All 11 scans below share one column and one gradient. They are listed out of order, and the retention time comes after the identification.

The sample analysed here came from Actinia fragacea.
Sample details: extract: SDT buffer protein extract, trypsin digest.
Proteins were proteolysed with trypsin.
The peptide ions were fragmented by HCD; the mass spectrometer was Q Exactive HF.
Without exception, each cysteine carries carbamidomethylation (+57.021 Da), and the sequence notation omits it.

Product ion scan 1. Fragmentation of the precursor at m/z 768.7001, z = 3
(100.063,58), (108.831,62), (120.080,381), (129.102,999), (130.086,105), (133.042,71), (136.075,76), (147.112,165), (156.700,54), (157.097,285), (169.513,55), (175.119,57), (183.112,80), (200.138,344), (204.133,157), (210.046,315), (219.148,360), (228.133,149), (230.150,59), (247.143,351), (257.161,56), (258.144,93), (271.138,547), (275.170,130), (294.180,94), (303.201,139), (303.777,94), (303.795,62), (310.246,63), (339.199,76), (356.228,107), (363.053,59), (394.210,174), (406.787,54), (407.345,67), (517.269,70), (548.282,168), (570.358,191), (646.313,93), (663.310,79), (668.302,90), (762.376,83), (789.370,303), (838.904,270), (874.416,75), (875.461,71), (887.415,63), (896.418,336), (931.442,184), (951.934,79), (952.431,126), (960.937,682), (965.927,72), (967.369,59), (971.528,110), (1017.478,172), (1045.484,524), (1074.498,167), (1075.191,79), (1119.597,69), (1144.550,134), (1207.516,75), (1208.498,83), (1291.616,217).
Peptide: GVNIEDVGACREELVDCLQK
Estimated confidence: 99%
Explained peaks:
m/z 129.10: a2
m/z 130.09: y1-17
m/z 133.04: C(cam) immonium
m/z 147.11: y1
m/z 157.10: b2
m/z 200.14: internal-NI-28
m/z 228.13: internal-NI
m/z 257.16: y2-18
m/z 258.14: y2-17
m/z 271.14: b3
m/z 275.17: y2
m/z 548.28: y4
m/z 663.31: y5
m/z 762.38: y6
m/z 789.37: y13^2
m/z 838.90: y14^2
m/z 875.46: y7
m/z 887.42: y15-18^2
m/z 896.42: y15^2
m/z 951.93: y16-18^2
m/z 952.43: y16-17^2
m/z 960.94: y16^2
m/z 1017.48: y17^2
m/z 1074.50: y18^2
RT: 54.2 min

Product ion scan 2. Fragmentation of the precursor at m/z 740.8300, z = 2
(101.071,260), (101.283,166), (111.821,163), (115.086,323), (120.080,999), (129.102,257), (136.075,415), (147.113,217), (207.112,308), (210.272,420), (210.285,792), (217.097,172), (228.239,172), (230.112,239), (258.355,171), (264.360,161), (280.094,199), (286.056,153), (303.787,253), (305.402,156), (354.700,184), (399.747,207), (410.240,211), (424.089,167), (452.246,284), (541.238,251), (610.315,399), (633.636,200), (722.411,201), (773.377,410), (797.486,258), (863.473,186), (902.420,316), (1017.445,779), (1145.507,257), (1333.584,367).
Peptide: FSTQDEYGTAAYK
Estimated confidence: 99%
Explained peaks:
m/z 101.07: Q immonium
m/z 120.08: F immonium
m/z 129.10: y1-18
m/z 136.08: Y immonium
m/z 147.11: y1
m/z 207.11: a2
m/z 217.10: b2-18
m/z 230.11: internal-TQ
m/z 452.25: y4
m/z 610.32: y6
m/z 773.38: y7
m/z 902.42: y8
m/z 1017.45: y9
m/z 1145.51: y10
m/z 1333.58: y12
RT: 31.2 min

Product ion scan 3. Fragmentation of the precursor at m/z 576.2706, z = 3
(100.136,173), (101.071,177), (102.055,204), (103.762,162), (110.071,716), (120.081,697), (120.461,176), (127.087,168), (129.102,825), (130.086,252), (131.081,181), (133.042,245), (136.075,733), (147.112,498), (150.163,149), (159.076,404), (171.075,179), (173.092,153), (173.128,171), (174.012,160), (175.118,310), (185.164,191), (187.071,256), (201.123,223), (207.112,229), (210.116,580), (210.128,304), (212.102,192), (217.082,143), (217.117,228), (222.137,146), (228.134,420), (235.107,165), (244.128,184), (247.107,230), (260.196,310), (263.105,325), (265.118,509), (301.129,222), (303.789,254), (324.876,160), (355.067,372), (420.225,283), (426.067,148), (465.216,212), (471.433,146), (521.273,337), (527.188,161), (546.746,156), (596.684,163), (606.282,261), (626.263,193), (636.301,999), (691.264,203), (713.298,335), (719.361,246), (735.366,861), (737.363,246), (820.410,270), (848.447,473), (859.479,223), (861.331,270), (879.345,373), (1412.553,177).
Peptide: TGEKDCTSLVDTCLK
Estimated confidence: 99%
Explained peaks:
m/z 102.06: E immonium
m/z 129.10: y1-18
m/z 130.09: y1-17
m/z 131.08: a2
m/z 133.04: C(cam) immonium
m/z 147.11: y1
m/z 159.08: b2
m/z 260.20: y2
m/z 420.23: y3
m/z 521.27: y4
m/z 636.30: y5
m/z 691.26: b6
m/z 735.37: y6
m/z 848.45: y7
m/z 861.33: b8-18
m/z 879.35: b8
RT: 29.9 min

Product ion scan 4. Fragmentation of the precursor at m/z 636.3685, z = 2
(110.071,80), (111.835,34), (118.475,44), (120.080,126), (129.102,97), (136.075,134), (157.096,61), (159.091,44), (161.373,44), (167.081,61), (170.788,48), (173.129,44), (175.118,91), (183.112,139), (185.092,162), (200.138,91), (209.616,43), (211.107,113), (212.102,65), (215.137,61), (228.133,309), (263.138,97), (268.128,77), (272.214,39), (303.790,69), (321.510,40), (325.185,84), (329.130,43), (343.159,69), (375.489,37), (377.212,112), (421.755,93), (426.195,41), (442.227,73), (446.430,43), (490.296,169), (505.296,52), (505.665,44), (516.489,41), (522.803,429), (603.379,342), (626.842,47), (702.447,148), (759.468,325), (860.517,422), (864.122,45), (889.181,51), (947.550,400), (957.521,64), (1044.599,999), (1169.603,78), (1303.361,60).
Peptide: INPSTGVILTTR
Estimated confidence: 99%
Explained peaks:
m/z 129.10: internal-GV-28
m/z 157.10: internal-GV
m/z 167.08: internal-PS-18
m/z 175.12: y1
m/z 185.09: internal-PS
m/z 200.14: a2
m/z 211.11: b2-17
m/z 212.10: internal-NP
m/z 215.14: internal-LT
m/z 228.13: b2
m/z 325.19: b3
m/z 343.16: internal-PSTG
m/z 377.21: y3
m/z 421.76: y8-18^2
m/z 442.23: internal-PSTGV
m/z 490.30: y4
m/z 522.80: y10^2
m/z 603.38: y5
m/z 702.45: y6
m/z 759.47: y7
m/z 860.52: y8
m/z 947.55: y9
m/z 1044.60: y10
RT: 38.5 min

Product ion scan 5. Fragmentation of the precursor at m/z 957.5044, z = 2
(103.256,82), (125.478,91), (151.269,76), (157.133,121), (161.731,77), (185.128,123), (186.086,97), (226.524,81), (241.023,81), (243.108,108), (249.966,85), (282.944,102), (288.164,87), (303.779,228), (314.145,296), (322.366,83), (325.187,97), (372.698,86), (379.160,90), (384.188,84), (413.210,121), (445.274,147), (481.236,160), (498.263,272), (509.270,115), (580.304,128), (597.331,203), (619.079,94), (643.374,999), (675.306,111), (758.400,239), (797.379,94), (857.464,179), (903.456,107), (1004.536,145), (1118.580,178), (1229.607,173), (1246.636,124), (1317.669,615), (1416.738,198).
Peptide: AIANQVAQNFVDPTGQIK
Estimated confidence: 99%
Explained peaks:
m/z 157.13: a2
m/z 185.13: b2
m/z 186.09: internal-AN
m/z 243.11: internal-NQ
m/z 314.15: internal-ANQ
m/z 384.19: internal-PTGQ
m/z 413.21: internal-ANQV
m/z 445.27: y4
m/z 481.24: b5-17
m/z 498.26: b5
m/z 580.30: b6-17
m/z 597.33: b6
m/z 643.37: y6
m/z 758.40: y7
m/z 857.46: y8
m/z 1004.54: y9
m/z 1118.58: y10
m/z 1229.61: y11-17
m/z 1246.64: y11
m/z 1317.67: y12
m/z 1416.74: y13
RT: 54.6 min

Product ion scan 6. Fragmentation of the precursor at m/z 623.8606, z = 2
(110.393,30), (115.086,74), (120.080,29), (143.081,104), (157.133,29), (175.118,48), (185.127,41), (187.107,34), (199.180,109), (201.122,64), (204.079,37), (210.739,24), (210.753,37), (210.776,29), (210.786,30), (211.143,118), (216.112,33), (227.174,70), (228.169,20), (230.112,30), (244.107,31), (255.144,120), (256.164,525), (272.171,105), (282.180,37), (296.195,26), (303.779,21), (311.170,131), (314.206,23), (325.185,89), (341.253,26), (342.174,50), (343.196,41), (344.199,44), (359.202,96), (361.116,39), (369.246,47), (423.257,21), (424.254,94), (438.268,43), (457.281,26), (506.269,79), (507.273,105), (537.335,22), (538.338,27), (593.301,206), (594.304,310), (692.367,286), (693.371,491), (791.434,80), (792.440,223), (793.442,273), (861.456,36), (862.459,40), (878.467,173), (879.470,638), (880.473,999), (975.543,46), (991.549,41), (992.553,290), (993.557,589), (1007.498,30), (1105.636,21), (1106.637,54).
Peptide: AAILSVVSFSPR
Estimated confidence: 99%
Explained peaks:
m/z 115.09: a2
m/z 120.08: F immonium
m/z 143.08: b2
m/z 175.12: y1
m/z 228.17: a3
m/z 255.14: y2-17
m/z 256.16: b3
m/z 272.17: y2
m/z 296.20: internal-ILS-18
m/z 314.21: internal-ILS
m/z 341.25: a4
m/z 342.17: y3-17
m/z 359.20: y3
m/z 369.25: b4
m/z 438.27: b5-18
m/z 506.27: y4
m/z 537.34: b6-18
m/z 593.30: y5
m/z 692.37: y6
m/z 791.43: y7
m/z 878.47: y8
m/z 975.54: b10
m/z 991.55: y9
RT: 59.2 min

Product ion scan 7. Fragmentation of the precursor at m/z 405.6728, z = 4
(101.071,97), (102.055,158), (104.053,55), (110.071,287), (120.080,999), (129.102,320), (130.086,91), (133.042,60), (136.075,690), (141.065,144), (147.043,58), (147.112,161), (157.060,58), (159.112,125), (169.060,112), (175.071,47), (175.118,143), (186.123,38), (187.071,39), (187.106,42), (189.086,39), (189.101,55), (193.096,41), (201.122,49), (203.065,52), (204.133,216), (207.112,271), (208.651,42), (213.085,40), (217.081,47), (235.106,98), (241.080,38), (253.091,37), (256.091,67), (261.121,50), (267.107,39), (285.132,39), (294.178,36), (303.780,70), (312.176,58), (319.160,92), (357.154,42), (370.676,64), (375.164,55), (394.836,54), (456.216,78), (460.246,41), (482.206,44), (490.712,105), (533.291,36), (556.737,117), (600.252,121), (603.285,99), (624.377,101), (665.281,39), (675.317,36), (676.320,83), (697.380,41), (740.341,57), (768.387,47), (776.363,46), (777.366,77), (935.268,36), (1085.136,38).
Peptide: EGSFSDQEHFHDGK
Estimated confidence: 99%
Explained peaks:
m/z 101.07: Q immonium
m/z 102.06: a1
m/z 110.07: H immonium
m/z 120.08: F immonium
m/z 129.10: y1-18
m/z 130.09: y1-17
m/z 147.11: y1
m/z 169.06: b2-18
m/z 175.07: internal-SD-28
m/z 186.12: y2-18
m/z 187.07: b2
m/z 187.11: y2-17
m/z 203.07: internal-SD
m/z 204.13: y2
m/z 207.11: internal-SF-28
m/z 235.11: internal-SF
m/z 253.09: internal-HD
m/z 256.09: b3-18
m/z 267.11: internal-EH
m/z 285.13: internal-HF
m/z 319.16: y3
m/z 370.68: y6^2
m/z 456.22: y4
m/z 490.71: y8-17^2
m/z 556.74: y9^2
m/z 600.25: y10^2
m/z 603.29: y5
m/z 665.28: y11-17^2
m/z 740.34: y6
RT: 16.0 min

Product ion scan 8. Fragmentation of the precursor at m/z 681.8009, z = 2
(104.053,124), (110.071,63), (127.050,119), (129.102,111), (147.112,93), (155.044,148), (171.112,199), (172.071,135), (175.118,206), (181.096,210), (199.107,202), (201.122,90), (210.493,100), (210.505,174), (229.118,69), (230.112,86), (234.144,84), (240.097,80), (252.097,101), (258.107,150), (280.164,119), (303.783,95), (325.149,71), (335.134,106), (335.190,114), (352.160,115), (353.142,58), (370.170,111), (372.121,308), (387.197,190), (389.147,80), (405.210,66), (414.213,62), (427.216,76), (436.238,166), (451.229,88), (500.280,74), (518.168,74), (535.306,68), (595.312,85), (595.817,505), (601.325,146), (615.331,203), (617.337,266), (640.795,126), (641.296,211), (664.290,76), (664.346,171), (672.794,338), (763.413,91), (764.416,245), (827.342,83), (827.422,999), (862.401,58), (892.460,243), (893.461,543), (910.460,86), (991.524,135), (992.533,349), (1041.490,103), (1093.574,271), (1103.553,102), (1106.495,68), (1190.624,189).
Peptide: QEMM(+15.99)PETLPDR
Estimated confidence: 99%
Explained peaks:
m/z 104.05: M immonium
m/z 175.12: y1
m/z 230.11: a2
m/z 240.10: b2-18
m/z 258.11: b2
m/z 370.17: y3-17
m/z 372.12: b3-17
m/z 387.20: y3
m/z 389.15: b3
m/z 405.21: y7-18^2
m/z 414.21: y7^2
m/z 427.22: internal-TLPD
m/z 500.28: y4
m/z 518.17: b4-18
m/z 601.33: y5
m/z 672.79: precursor-18^2
m/z 827.42: y7
m/z 910.46: y8-64
Likely interfering peptide: GNPTVEVEVTTSK/2 at m/z 680.85, with y1 147.11, b2 172.07, y2 234.14, y3 335.19, y4 436.24, y5 535.31, y6 664.35, y7 763.41, y8 892.46, y9 991.52
RT: 28.7 min

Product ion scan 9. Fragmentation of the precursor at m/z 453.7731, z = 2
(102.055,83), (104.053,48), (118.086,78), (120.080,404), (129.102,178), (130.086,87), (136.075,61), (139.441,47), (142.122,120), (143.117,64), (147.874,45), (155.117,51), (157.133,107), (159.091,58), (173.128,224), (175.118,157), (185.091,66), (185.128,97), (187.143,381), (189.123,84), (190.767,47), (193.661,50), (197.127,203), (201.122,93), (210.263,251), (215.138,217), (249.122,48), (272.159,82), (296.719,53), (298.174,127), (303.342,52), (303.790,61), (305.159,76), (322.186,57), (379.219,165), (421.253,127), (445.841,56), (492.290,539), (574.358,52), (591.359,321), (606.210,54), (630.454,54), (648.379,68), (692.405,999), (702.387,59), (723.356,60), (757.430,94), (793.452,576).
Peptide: ITTVAVFR
Estimated confidence: 99%
Explained peaks:
m/z 120.08: F immonium
m/z 173.13: internal-TV-28
m/z 175.12: y1
m/z 187.14: a2
m/z 197.13: b2-18
m/z 201.12: internal-TV
m/z 215.14: b2
m/z 272.16: internal-TVA
m/z 298.17: b3-18
m/z 305.16: y2-17
m/z 322.19: y2
m/z 421.25: y3
m/z 492.29: y4
m/z 591.36: y5
m/z 692.41: y6
m/z 793.45: y7
RT: 37.1 min

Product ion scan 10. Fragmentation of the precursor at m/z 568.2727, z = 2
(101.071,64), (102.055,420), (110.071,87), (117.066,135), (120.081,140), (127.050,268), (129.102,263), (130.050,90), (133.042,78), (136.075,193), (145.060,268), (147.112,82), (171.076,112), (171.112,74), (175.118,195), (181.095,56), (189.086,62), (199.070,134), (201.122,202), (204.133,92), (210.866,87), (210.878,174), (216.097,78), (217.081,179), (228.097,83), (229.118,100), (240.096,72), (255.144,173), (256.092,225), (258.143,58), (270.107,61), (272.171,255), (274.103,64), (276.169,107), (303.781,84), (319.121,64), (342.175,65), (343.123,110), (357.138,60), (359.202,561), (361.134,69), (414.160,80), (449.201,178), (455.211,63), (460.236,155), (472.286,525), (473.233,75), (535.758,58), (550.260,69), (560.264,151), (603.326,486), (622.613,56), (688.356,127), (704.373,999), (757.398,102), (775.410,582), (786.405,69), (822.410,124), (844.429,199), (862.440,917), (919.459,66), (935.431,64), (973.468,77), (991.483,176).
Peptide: GSESATMLSPR
Estimated confidence: 99%
Explained peaks:
m/z 102.06: E immonium
m/z 117.07: a2
m/z 127.05: b2-18
m/z 145.06: b2
m/z 175.12: y1
m/z 189.09: internal-SE-28
m/z 199.07: internal-SE-18
m/z 201.12: internal-LS
m/z 217.08: internal-SE
m/z 255.14: y2-17
m/z 256.09: b3-18
m/z 272.17: y2
m/z 274.10: b3
m/z 342.18: y3-17
m/z 343.12: b4-18
m/z 359.20: y3
m/z 361.13: b4
m/z 414.16: b5-18
m/z 472.29: y4
m/z 603.33: y5
m/z 704.37: y6
m/z 757.40: y7-18
m/z 775.41: y7
m/z 844.43: y8-18
m/z 862.44: y8
m/z 973.47: y9-18
m/z 991.48: y9
RT: 23.4 min

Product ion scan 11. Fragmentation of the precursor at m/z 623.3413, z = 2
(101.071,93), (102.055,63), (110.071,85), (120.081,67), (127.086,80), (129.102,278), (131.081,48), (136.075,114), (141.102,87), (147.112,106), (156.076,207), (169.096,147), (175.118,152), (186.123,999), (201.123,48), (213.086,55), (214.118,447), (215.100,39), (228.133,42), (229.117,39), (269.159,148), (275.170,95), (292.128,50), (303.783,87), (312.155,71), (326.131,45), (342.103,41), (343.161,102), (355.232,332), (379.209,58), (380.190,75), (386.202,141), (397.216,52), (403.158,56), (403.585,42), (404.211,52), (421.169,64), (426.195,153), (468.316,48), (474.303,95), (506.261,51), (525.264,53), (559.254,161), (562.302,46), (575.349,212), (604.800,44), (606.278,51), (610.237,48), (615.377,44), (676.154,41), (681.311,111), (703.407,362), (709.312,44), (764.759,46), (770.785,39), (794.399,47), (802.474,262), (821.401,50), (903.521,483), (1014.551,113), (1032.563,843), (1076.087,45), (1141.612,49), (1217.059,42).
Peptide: NVETVQTSIVR
Estimated confidence: 99%
Explained peaks:
m/z 101.07: Q immonium
m/z 102.06: E immonium
m/z 175.12: y1
m/z 186.12: a2
m/z 201.12: internal-TV
m/z 214.12: b2
m/z 228.13: internal-VQ
m/z 229.12: internal-VE
m/z 326.13: b3-17
m/z 343.16: b3
m/z 426.20: b4-18
m/z 474.30: y4
m/z 525.26: b5-18
m/z 575.35: y5
m/z 703.41: y6
m/z 802.47: y7
m/z 903.52: y8
m/z 1014.55: y9-18
m/z 1032.56: y9
RT: 29.6 min